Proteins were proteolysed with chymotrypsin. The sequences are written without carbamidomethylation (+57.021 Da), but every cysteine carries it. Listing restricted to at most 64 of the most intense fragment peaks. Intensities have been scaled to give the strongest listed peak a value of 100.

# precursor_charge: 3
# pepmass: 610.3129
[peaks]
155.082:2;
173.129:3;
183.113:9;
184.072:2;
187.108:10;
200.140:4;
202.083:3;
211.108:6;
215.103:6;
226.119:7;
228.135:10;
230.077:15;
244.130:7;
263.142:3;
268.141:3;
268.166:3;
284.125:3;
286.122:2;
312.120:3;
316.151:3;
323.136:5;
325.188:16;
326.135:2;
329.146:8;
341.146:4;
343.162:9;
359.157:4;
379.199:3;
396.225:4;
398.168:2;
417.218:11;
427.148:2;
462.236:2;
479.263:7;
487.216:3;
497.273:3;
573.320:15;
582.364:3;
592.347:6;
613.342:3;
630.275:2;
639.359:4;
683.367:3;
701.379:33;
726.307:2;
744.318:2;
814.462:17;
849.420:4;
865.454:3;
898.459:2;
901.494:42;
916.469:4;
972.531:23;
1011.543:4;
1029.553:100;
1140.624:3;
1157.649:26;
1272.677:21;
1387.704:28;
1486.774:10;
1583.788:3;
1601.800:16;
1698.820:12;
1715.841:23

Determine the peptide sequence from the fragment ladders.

For precursor m/z 610.3129 and charge 3+: neutral mass 1827.917 Da.

Stepping through the y ions from the C-terminus, beginning from water plus a proton (19.018):
y2 263.142: +244.124 = a gap that fits F + P, or L/I + M (order open)
y4 417.218: +154.076 = a gap that fits G + P (order open)
y5 573.320: +156.102 = R
y6 701.379: +128.059 = Q
y7 814.462: +113.083 = L/I
y8 901.494: +87.032 = S
y9 972.531: +71.037 = A
y10 1029.553: +57.022 = G
y11 1157.649: +128.096 = K
y12 1272.677: +115.028 = D
y13 1387.704: +115.027 = D
y14 1486.774: +99.070 = V
y15 1601.800: +115.026 = D
y16 1715.841: +114.041 = N
Mass difference, last y ion to MH+: 113.08 = L/I

b ions, from the N-terminus, starting at a proton (1.007):
b2 228.135: +227.128 = a gap that fits A + R, or L/I + N, or Q + V (order open)
b3 343.162: +115.027 = D

These singly charged ions give only part of the sequence: LNDVDDKGASLQR(154.076 Da)(244.124 Da). I and L are not distinguished.

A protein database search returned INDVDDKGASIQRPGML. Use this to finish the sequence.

The gap of 154.076 is PG, calculated 154.074.
The gap of 244.124 is ML, calculated 244.125.
The peptide's calculated mass is 1827.915 Da.

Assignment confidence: 0.99
Peak labels: internal-PG at 155.082; internal-DV-CO at 187.108; a2 at 200.140; internal-ND-CO at 202.083; b2-NH3 at 211.108; internal-DV at 215.103; b2 at 228.135; internal-ND at 230.077; internal-DK at 244.130; y2 at 263.142; internal-PGM at 286.122; b3-NH3 at 326.135; internal-NDV at 329.146; b3 at 343.162; internal-DDK at 359.157; y4 at 417.218; y5 at 573.320; y6 at 701.379; y7 at 814.462; b16 2+ at 849.420; y8 at 901.494; y9 at 972.531; y10-H2O at 1011.543; y10 at 1029.553; y11-NH3 at 1140.624; y11 at 1157.649; y12 at 1272.677; y13 at 1387.704; y14 at 1486.774; y15-H2O at 1583.788; y15 at 1601.800; y16-NH3 at 1698.820; y16 at 1715.841